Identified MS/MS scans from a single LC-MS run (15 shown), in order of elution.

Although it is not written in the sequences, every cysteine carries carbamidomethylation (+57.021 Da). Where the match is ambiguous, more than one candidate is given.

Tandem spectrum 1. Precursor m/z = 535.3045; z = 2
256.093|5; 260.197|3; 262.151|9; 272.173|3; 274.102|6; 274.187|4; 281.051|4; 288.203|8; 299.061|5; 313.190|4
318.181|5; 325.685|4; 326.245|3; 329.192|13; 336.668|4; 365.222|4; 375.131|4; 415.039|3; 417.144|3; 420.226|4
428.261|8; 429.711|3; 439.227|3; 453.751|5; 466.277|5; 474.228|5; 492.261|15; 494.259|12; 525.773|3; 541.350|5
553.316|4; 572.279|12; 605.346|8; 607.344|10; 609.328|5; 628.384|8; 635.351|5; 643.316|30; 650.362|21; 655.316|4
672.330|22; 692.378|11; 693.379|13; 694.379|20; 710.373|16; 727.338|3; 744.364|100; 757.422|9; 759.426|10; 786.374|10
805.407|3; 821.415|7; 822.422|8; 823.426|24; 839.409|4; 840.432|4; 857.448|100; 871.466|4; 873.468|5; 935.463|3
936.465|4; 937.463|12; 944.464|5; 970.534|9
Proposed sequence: VLITANEGPR - 0.99
Error: +1.6 ppm | Bonds covered: 7 of 9 | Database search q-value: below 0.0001
Fragment annotation: 272.17 [y_2], 326.25 [b_3], 329.19 [y_3], 420.23 [y_8-H2O^2+], 572.28 [y_5], 643.32 [y_6], 727.34 [y_7-NH3], 744.36 [y_7], 857.45 [y_8], 970.53 [y_9]
Likely interfering peptide: MNESIAM[+15.9949]VR, 2+, precursor 533.75. Ions: 274.19 [y_2], 375.13 [b_3], 492.26 [y_4], 605.35 [y_5], 692.38 [y_6], 821.42 [y_7], 935.46 [y_8]

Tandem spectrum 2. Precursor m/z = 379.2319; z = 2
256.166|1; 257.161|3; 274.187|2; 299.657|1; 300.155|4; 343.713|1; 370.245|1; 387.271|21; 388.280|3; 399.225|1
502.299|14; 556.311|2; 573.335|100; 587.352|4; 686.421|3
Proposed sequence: AIADLVR - 0.99
Error: -0.2 ppm | Bonds covered: 5 of 6 | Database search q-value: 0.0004
Fragment annotation: 256.17 [b_3], 257.16 [y_2-NH3], 274.19 [y_2], 300.16 [internal IAD], 343.71 [y_6^2+], 370.25 [y_3-NH3], 387.27 [y_3], 399.23 [internal ADLV], 502.30 [y_4], 556.31 [y_5-NH3], 573.34 [y_5], 686.42 [y_6]

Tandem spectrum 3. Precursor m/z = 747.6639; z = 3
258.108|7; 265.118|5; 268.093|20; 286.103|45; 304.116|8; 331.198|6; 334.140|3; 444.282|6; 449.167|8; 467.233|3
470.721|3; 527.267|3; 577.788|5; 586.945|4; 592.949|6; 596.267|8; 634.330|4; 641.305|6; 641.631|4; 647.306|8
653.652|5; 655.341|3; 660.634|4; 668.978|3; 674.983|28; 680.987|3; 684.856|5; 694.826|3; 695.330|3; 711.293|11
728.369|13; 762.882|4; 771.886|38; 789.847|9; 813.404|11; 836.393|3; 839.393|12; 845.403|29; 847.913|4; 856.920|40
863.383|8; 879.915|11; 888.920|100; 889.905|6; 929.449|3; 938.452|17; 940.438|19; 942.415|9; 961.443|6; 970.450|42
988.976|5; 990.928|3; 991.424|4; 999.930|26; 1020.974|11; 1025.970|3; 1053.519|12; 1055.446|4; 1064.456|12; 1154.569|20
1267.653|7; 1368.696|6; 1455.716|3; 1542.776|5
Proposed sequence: IEDGTFGVCERCEEDISPK - 0.90
Error: -1.2 ppm | Bonds covered: 7 of 18 | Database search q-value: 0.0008
Fragment annotation: 331.20 [y_3], 444.28 [y_4], 789.85 [y_13^2+], 863.38 [y_14^2+], 942.42 [y_16^2+], 990.93 [y_17-H2O^2+], 991.42 [y_17-NH3^2+], 999.93 [y_17^2+], 1055.45 [y_18-H2O^2+], 1064.46 [y_18^2+]

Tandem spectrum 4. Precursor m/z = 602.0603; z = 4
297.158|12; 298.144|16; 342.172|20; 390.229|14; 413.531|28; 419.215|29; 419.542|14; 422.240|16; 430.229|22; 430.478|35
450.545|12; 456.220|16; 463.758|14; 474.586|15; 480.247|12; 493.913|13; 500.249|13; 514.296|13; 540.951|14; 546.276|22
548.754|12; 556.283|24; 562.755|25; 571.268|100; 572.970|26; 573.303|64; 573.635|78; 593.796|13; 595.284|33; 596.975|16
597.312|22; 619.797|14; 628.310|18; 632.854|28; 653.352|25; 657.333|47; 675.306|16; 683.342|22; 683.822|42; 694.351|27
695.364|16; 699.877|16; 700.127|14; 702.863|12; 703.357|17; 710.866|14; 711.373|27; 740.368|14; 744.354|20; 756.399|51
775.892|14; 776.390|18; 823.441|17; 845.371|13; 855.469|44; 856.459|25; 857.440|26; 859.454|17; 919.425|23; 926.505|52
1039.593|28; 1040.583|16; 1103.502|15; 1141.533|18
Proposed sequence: KEAEHVEGFNPQLAVVTHAGGSK - 0.90
Error: -0.6 ppm | Bonds covered: 10 of 22 | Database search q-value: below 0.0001 | Protein: Proline--tRNA ligase (proS, Q1CXV1) | Protein's organism: Myxococcus xanthus
Fragment annotation: 298.14 [b_5^2+], 413.53 [b_11^3+], 422.24 [y_13^3+], 456.22 [b_12^3+], 463.76 [y_10^2+], 493.91 [b_13^3+], 556.28 [y_6], 562.76 [b_10-NH3^2+], 571.27 [b_10^2+], 595.28 [b_5], 619.80 [b_11^2+], 632.85 [y_13^2+], 657.33 [y_7], 675.31 [b_12-NH3^2+], 683.82 [b_12^2+], 694.35 [b_6], 740.37 [b_13^2+], 756.40 [y_8], 775.89 [b_14^2+], 776.39 [b_14^2+ iso1], 855.47 [y_9], 926.51 [y_10], 1039.59 [y_11], 1141.53 [b_10]
Likely interfering peptide: VDMLDDPELR, 2+, precursor 601.79. Ions: 514.30 [y_4], 744.35 [y_6], 857.44 [y_7], 1103.50 [y_9]

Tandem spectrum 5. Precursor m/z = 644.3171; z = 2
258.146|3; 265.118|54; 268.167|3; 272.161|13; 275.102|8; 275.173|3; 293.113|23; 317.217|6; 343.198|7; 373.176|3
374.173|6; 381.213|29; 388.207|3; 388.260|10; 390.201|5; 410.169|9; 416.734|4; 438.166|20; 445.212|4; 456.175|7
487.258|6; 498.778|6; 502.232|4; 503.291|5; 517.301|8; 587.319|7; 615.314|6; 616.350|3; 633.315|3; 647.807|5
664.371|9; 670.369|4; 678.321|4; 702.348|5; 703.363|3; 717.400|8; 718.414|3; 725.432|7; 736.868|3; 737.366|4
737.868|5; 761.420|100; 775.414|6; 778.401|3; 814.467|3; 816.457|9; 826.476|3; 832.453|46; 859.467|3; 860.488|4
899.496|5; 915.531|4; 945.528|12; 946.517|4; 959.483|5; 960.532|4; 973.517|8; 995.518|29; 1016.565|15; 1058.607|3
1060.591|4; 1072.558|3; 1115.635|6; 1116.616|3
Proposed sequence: EYYAPFEAGLK - 0.99
Error: +1.0 ppm | Bonds covered: 7 of 10 | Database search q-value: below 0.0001
Fragment annotation: 265.12 [a_2], 275.10 [b_2-H2O], 293.11 [b_2], 317.22 [y_3], 374.17 [internal PFE], 381.21 [y_7^2+], 388.26 [y_4], 416.73 [y_8^2+], 438.17 [b_3-H2O], 445.21 [internal APFE], 456.18 [b_3], 502.23 [internal PFEAG], 517.30 [y_5], 615.31 [internal PFEAGL], 664.37 [y_6], 761.42 [y_7], 832.45 [y_8], 995.52 [y_9]

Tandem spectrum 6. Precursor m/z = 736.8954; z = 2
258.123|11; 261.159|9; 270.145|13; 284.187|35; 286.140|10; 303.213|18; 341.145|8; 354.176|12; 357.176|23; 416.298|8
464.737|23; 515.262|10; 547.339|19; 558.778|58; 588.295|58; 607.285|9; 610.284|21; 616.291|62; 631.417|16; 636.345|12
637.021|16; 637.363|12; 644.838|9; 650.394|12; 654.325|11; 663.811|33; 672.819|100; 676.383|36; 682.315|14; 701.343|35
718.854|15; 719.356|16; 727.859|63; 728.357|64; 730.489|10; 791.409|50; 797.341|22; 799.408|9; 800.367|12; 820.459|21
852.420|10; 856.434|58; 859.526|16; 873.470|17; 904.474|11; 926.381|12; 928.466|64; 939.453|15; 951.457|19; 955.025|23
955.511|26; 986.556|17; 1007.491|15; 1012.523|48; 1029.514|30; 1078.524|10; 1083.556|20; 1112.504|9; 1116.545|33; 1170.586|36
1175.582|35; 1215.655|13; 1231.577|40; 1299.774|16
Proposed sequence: WATQIDQVVEGVK - 0.90
Error: +6.2 ppm | Bonds covered: 4 of 12 | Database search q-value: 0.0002
Fragment annotation: 258.12 [b_2], 856.43 [y_8-NH3], 873.47 [y_8], 986.56 [y_9], 1170.59 [b_10], 1215.66 [y_11]

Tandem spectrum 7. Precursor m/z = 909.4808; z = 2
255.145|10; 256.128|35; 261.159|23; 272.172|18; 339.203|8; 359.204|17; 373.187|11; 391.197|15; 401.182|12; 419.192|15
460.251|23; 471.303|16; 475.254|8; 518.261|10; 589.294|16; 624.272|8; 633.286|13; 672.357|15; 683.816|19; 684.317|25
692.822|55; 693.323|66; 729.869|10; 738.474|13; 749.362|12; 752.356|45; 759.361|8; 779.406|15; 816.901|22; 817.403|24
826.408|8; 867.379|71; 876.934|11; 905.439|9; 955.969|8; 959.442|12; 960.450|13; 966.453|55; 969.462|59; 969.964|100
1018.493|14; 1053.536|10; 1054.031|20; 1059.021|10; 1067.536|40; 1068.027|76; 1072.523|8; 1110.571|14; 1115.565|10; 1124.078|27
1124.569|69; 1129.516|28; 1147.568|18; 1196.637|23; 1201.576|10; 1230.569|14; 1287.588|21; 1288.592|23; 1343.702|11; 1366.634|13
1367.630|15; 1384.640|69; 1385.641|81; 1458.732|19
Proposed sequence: FLVDFGGNTEGPLPAKR - 0.90
Error: -0.1 ppm | Bonds covered: 5 of 16 | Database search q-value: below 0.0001 | Protein: DUF6484 domain-containing protein (MXAN_2094, Q1DAK1) | Protein's organism: Myxococcus xanthus
Fragment annotation: 261.16 [b_2], 471.30 [y_4], 475.25 [b_4], 672.36 [y_13^2+], 729.87 [y_14^2+], 779.41 [y_15^2+], 1196.64 [y_12], 1343.70 [y_13], 1458.73 [y_14]
Likely interfering peptide: KQDTTGQAEIELAAGHTGEPVLPGTYVDYETSPR, 4+, precursor 908.44. Ions: 272.17 [y_2], 359.20 [y_3], 460.25 [y_4], 589.29 [y_5], 752.36 [y_6], 759.36 [b_7], 867.38 [y_7], 959.44 [b_9], 966.45 [y_8], 1072.52 [b_10], 1129.52 [y_9], 1201.58 [b_11], 1230.57 [y_10], 1287.59 [y_11], 1384.64 [y_12]

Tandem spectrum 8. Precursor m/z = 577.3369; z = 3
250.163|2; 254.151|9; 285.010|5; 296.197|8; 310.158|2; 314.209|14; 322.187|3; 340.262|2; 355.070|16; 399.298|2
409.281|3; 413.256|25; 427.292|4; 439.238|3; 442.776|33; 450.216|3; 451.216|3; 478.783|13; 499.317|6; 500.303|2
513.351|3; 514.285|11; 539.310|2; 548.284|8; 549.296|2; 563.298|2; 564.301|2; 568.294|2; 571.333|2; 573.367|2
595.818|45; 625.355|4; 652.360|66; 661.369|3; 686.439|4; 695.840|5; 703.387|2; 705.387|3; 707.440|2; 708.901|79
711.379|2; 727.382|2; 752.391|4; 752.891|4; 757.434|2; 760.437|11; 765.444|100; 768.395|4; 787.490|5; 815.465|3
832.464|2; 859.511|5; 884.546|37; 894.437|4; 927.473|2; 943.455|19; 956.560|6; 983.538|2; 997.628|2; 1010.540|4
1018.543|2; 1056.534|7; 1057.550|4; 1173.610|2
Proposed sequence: TVILLYSDVLGPQRR - 0.90
Error: +0.1 ppm | Bonds covered: 6 of 14 | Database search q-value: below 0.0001
Fragment annotation: 296.20 [b_3-H2O], 314.21 [b_3], 340.26 [internal ILL], 399.30 [a_4], 409.28 [b_4-H2O], 413.26 [y_7^2+], 427.29 [b_4], 514.29 [y_9^2+], 539.31 [y_4-NH3], 571.33 [precursor-H2O^3+], 595.82 [y_10^2+], 652.36 [y_11^2+], 708.90 [y_12^2+], 765.44 [y_13^2+], 1010.54 [y_9-NH3], 1173.61 [y_10-NH3]

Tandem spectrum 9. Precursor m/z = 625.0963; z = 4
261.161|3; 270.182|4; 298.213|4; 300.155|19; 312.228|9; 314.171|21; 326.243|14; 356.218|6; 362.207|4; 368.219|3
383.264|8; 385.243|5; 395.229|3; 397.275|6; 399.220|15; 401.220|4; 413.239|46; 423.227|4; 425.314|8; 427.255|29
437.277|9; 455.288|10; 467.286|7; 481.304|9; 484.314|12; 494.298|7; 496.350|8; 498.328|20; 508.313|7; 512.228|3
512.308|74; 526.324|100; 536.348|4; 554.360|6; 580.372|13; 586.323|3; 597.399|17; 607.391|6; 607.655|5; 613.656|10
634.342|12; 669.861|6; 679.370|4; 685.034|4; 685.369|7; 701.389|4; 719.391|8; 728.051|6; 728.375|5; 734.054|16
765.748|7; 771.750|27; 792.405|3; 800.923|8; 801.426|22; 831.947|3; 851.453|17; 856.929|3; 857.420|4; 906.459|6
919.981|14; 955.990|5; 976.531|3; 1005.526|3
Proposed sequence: AILFTIHTYVAPVASEVEAPGRR - 0.99
Error: +2.9 ppm | Bonds covered: 11 of 22 | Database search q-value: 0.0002
Fragment annotation: 298.21 [b_3], 423.23 [y_12^3+], 467.29 [y_4-H2O], 613.66 [y_17^3+], 634.34 [y_12^2+], 669.86 [y_13^2+], 685.03 [y_19^3+], 685.37 [y_6], 719.39 [y_14^2+], 734.05 [y_20^3+], 771.75 [y_21^3+], 792.41 [y_15-NH3^2+], 800.92 [y_15^2+], 851.45 [y_16^2+], 919.98 [y_17^2+], 976.53 [y_18^2+]

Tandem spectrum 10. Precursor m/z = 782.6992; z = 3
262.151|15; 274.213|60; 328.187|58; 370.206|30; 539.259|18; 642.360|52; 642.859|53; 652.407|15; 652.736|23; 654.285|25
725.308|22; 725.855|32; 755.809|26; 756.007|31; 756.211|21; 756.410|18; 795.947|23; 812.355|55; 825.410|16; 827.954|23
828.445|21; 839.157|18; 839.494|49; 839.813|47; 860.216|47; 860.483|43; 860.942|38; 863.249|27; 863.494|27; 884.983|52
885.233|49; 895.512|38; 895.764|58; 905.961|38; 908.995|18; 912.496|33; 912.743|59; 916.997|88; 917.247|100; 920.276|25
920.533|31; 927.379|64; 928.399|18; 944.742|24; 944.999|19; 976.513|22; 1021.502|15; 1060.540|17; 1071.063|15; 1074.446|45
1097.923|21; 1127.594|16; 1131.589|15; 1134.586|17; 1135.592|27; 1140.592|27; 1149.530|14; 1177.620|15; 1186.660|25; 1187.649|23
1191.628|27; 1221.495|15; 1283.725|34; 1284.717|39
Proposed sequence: LVDISLEAGLNM[+15.9949]FDSADNYSR - 0.90
Error: -3.7 ppm | Bonds covered: 8 of 20 | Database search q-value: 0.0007 | Protein: Oxidoreductase, aldo/keto reductase family (MXAN_7043, Q1CWR7) | Protein's organism: Myxococcus xanthus
Fragment annotation: 262.15 [y_2], 328.19 [b_3], 539.26 [y_4], 654.29 [y_5], 812.36 [y_7], 927.38 [y_8], 1074.45 [y_9], 1221.50 [y_10]

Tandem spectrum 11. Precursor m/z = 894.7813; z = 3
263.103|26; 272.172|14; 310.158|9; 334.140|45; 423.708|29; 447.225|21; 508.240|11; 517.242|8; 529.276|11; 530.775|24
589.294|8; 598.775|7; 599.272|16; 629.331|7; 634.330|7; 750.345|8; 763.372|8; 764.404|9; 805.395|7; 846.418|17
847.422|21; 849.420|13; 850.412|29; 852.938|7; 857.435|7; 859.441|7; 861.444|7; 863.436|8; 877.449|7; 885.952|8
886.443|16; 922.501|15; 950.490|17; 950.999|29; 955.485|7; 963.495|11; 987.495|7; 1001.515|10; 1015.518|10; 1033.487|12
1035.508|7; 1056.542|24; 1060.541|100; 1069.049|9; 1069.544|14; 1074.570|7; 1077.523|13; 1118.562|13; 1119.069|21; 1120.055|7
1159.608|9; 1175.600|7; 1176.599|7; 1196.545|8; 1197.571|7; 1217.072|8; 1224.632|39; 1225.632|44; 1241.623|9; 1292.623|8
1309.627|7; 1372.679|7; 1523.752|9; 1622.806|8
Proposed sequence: DFAIVDIGYKSEGQVPISEFTNPR - 0.90
Error: -4.3 ppm | Bonds covered: 10 of 23 | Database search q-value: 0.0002 | Protein: Small ribosomal subunit protein bS1 (BHS09_18710, A0A4Y6CGN8) | Protein's organism: Myxococcus xanthus
Fragment annotation: 263.10 [b_2], 272.17 [y_2], 334.14 [b_3], 447.23 [b_4], 508.24 [internal YKSE], 530.78 [y_9^2+], 634.33 [y_5], 763.37 [y_6], 850.41 [y_7], 963.50 [y_8], 1060.54 [y_9], 1118.56 [y_20^2+], 1119.07 [y_20^2+ iso1], 1159.61 [y_10], 1197.57 [b_22-NH3^2+], 1523.75 [b_14], 1622.81 [b_15]

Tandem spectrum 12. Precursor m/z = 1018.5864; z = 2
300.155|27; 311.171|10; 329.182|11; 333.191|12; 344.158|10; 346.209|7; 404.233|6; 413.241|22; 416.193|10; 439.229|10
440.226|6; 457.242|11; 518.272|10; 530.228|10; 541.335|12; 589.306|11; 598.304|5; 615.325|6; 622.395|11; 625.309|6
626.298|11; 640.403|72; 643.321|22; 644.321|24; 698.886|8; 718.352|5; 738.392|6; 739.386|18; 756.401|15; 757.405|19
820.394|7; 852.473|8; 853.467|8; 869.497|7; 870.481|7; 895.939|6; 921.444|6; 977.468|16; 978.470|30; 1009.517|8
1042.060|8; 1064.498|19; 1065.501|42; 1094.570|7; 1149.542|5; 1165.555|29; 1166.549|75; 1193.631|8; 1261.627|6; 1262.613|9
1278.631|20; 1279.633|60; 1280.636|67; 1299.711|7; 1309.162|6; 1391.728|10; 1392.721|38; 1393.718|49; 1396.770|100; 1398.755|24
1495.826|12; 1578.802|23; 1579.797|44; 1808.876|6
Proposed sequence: AVEIKVPPLGESITEAVVGK - 0.90
Error: +0.9 ppm | Bonds covered: 5 of 19 | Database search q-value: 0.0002
Fragment annotation: 300.16 [b_3], 413.24 [b_4], 541.34 [b_5], 622.40 [b_6-H2O], 640.40 [b_6], 698.89 [y_14^2+], 1299.71 [y_13], 1396.77 [y_14], 1495.83 [y_15]
Likely interfering peptide: INTQWLLTSGTTEANAWK, 2+, precursor 1017.52. Ions: 329.18 [b_3], 333.19 [y_2], 457.24 [b_4], 518.27 [y_4], 589.31 [y_5], 643.32 [b_5], 718.35 [y_6], 756.40 [b_6], 977.47 [y_9], 1064.50 [y_10], 1165.56 [y_11], 1278.63 [y_12]

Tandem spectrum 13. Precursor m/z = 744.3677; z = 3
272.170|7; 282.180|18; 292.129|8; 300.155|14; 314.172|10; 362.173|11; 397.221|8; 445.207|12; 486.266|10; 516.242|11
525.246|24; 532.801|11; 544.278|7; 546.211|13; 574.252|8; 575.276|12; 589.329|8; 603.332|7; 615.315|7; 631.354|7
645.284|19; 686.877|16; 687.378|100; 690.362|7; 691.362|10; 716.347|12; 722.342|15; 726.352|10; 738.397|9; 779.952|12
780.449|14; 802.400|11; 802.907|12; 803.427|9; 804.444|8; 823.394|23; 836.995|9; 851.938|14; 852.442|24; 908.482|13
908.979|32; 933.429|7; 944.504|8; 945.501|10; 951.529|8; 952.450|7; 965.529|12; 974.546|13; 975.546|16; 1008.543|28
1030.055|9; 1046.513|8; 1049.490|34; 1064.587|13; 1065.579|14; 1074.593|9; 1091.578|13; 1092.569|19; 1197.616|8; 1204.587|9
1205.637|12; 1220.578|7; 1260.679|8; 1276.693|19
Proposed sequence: ELPIWVTTAGNPETFEEAAR - 0.90
Error: -4.2 ppm | Bonds covered: 6 of 19 | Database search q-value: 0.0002
Fragment annotation: 516.24 [y_9-H2O^2+], 525.25 [y_9^2+], 575.28 [y_5], 722.34 [y_6], 823.39 [y_7], 952.45 [y_8], 1049.49 [y_9], 1220.58 [y_11]

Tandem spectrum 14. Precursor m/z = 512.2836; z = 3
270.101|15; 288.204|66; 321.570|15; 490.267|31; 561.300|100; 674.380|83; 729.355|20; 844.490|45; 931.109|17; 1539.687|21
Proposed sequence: DALAATFGILASDLR as its M+1 isotope - 0.90
Bonds covered: 5 of 14
Fragment annotation: 288.20 [y_2], 490.27 [y_4], 561.30 [y_5], 674.38 [y_6], 729.36 [b_8-H2O], 844.49 [y_8]

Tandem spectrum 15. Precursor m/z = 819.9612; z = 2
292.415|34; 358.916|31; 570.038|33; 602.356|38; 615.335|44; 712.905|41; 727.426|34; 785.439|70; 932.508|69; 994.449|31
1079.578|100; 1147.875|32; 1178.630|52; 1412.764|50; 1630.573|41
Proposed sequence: LISFVFFGLPEIEK - 0.90
Error: +0.6 ppm | Bonds covered: 4 of 13 | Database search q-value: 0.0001
Fragment annotation: 615.34 [y_5], 785.44 [y_7], 932.51 [y_8], 1079.58 [y_9]

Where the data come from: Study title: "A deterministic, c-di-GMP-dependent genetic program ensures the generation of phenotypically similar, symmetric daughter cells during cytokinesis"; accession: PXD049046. The analysed material came from Myxococcus xanthus. Cells with biotin 100 µM and cephalexin 35 µg/ml for 4 h; RIPA lysis, streptavidin bead enrichment, on-bead trypsin digest, C18 desalting; nanoLC C18 40 min gradient, Orbitrap Exploris 480, data-dependent acquisition. Sample details: material: cells; treatment: biotin 100 µM and cephalexin 35 µg/ml; time: 4 h; medium: 1% CTT liquid medium; extract: streptavidin enrichment of biotinylated proteins, on-bead tryptic digest. The digest was prepared with trypsin. The instrument was Orbitrap Exploris 480, and the fragmentation method was HCD.